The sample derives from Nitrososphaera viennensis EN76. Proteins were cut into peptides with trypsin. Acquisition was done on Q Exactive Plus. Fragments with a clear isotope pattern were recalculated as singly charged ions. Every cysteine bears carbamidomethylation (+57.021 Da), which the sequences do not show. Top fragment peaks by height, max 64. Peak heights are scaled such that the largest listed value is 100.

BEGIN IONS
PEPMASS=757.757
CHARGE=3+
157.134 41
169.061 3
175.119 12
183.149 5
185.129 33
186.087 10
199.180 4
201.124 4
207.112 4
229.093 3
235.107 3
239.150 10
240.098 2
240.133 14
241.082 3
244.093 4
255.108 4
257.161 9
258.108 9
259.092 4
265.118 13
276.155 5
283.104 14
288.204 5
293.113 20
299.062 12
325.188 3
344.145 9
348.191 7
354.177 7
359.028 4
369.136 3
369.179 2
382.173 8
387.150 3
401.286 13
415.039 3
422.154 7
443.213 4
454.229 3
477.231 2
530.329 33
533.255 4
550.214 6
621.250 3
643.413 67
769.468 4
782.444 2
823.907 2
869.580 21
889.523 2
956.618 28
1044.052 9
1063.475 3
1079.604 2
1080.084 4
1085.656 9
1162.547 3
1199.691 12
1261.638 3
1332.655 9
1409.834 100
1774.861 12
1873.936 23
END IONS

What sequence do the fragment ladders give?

Precursor record: m/z 757.757 | charge 3+ | neutral mass 2270.249 Da.

With water plus a proton (19.018) as the starting point, the y ladder from the C-terminus reads:
y1 175.119: +156.101 = R
y2 288.204: +113.085 = L/I
y3 401.286: +113.082 = L/I
y4 530.329: +129.043 = E
y5 643.413: +113.084 = L/I
y7 869.580: +226.167 = possibly L/I + L/I
y8 956.618: +87.038 = S
y9 1085.656: +129.038 = E
y10 1199.691: +114.035 = N
y12 1409.834: +210.143 = a gap that fits L/I + P (order open)
Going from the last y ion to the whole peptide (MH+): 861.42 = a stretch that the mass alone does not identify

With a proton (1.007) as the starting point, the b ladder from the N-terminus reads:
b2 185.129: +184.122 = a gap that fits A + L/I (order open)
b3 348.191: +163.062 = Y
b4 477.231: +129.040 = E

From b 477.231, y 1409.834 and the neutral mass: 385.20 = a stretch that the mass alone does not identify

Together the steps give <184.122>YE<385.20><210.143>NES<226.167>LELLR, with each open stretch written as its mass. L stands for leucine or isoleucine, which have the same mass.

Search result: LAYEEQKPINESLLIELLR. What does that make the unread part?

184.122: LA, 184.121 by calculation
385.20: EQK, 385.196 by calculation
210.143: PI, 210.137 by calculation
226.167: LL, 226.168 by calculation
Peptide mass: 2270.252 Da (calculated).

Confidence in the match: 0.99
Peak labels:
* 175.119 = y1
* 288.204 = y2
* 401.286 = y3
* 530.329 = y4
* 643.413 = y5
* 869.580 = y7
* 956.618 = y8
* 1085.656 = y9
* 1199.691 = y10
* 1409.834 = y12
* 769.468 = y13++
* 185.129 = b2
* 348.191 = b3
* 477.231 = b4
* 157.134 = a2
* 201.124 = int(SL)
* 207.112 = int(AY-CO)
* 235.107 = int(AY)
* 240.098 = int(EQ-H2O)
* 241.082 = int(EE-H2O)
* 244.093 = int(NE)
* 257.161 = int(QK)
* 258.108 = int(EQ)
* 259.092 = int(EE)
* 265.118 = int(YE-CO)
* 293.113 = int(YE)
* 325.188 = int(PIN)
* 387.150 = int(EEQ)
* 422.154 = int(YEE)
* 454.229 = int(PINE)
* 550.214 = int(YEEQ)